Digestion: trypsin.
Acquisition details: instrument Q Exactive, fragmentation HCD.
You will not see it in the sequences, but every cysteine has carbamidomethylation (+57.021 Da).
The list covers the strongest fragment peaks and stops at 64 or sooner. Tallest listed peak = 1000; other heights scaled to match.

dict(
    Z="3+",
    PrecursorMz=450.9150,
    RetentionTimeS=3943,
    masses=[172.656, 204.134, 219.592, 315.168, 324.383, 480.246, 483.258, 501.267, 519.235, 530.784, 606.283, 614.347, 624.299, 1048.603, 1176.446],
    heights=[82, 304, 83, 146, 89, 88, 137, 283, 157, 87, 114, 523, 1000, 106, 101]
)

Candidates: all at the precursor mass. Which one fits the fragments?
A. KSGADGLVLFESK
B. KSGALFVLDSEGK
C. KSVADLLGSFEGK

Answer: C

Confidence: 0.99
Assignments: 624.299 y6 | 614.347 b6 | 204.134 y2 | 501.267 b5 | 315.168 y3-18 | 606.283 y6-18 | 480.246 y4